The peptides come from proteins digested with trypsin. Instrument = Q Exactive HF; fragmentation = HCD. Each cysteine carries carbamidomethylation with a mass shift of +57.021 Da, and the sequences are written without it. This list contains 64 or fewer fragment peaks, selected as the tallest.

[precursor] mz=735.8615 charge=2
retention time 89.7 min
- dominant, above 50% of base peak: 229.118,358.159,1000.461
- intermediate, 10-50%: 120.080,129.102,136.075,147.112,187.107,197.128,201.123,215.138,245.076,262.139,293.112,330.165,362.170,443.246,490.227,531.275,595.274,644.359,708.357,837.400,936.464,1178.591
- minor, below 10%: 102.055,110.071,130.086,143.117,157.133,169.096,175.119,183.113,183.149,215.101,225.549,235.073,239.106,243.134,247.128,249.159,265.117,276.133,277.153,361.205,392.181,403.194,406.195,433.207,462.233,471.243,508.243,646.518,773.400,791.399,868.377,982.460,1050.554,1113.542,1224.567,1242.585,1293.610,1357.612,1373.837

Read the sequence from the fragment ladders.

The precursor at m/z 735.8615, charge 2+, has a neutral mass of 1469.708 Da.

The y ions, taken from the C-terminus, build up from water plus a proton (19.018):
y1 147.112: +128.094 = K
y2 262.139: +115.027 = D
y3 361.205: +99.066 = V
y4 508.243: +147.038 = M(+15.99)
y5 595.274: +87.031 = S
y6 708.357: +113.083 = L/I
y7 837.400: +129.043 = E
y8 1000.461: +163.061 = Y
y9 1113.542: +113.081 = L/I
y10 1242.585: +129.043 = E
y11 1357.612: +115.027 = D
End of the y ladder to MH+: 113.10 = L/I

The b ladder begins at 1.007 (a proton) and is read from the N-terminus:
b2 229.118: +228.111 = a gap that fits D + L/I, or E + V, or M + P (order open)
b3 358.159: +129.041 = E
b4 471.243: +113.084 = L/I

IDEIYELSM[Oxidation]VDK matches; calculated mass 1469.696 Da. The masses do not tell L from I, so that choice is not read from the ladders.

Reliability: 90%
Assigned peaks:
358.16	b3
229.12	b2
1000.46	y8
936.46	y8-CH4SO
201.12	a2
245.08	int. DE
136.08	immonium Y
837.40	y7
595.27	y5
708.36	y6
490.23	y4-H2O
215.14	int. EI-CO
147.11	y1
531.28	y5-CH4SO
129.10	y1-H2O
293.11	int. YE
262.14	y2
330.17	a3
187.11	int. VD-CO
1178.59	y10-CH4SO
443.25	a4
644.36	y6-CH4SO
130.09	y1-NH3
406.20	int. EIY
1293.61	y11-CH4SO
773.40	y7-CH4SO
102.06	immonium E
471.24	b4
361.21	y3
1357.61	y11
508.24	y4
243.13	int. EI
1113.54	y9
235.07	int. SM[Oxidation]
1242.59	y10
277.15	int. IY
982.46	y8-H2O
215.10	int. VD
1224.57	y10-H2O
249.16	int. IY-CO
265.12	int. YE-CO